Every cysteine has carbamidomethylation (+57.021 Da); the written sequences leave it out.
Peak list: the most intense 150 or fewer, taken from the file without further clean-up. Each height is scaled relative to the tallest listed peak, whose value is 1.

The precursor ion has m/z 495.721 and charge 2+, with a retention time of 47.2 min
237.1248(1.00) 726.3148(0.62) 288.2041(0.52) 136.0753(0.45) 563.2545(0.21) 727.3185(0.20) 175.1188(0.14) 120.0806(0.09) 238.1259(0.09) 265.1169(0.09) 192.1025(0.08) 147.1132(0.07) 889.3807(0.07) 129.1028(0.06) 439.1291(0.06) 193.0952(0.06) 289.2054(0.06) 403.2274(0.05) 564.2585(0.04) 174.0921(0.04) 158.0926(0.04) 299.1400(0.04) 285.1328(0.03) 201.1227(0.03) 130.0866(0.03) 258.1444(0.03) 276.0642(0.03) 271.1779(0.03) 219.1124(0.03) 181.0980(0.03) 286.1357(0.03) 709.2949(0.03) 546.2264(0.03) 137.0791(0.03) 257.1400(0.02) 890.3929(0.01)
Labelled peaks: 136.08 is Imm-Y, 137.08 is Imm-Y M+1, 158.09 is y1-NH3, 175.12 is y1, 237.12 is a2, 238.13 is a2 M+1, 265.12 is b2, 271.18 is y2-NH3, 276.06 is int CD, 288.20 is y2, 289.21 is y2 M+1, 403.23 is y3, 546.23 is y4-NH3, 563.25 is y4, 564.26 is y4 M+1, 709.29 is y5-NH3, 726.31 is y5, 727.32 is y5 M+1, 889.38 is y6
Putative IDs: {"TYYCDLR": "very strong, 99%"}
Modified residues: only the fixed ones; Formula: C43H63N11O14S; Share of listed intensity explained: 83%; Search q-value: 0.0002; Protein's organism: Rattus norvegicus; Neutral mass: 989.427 Da; Stretches of unproven order: none

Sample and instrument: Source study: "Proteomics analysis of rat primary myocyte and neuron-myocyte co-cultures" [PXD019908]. The analysed material came from Rattus norvegicus. Conditions of this sample: material: neonatal cardiomyocyte and sympathetic neuron co-culture cells; treatment: co-culture with sympathetic stellate neurons. Proteolysis: trypsin. Mass spectrometer used: Q Exactive.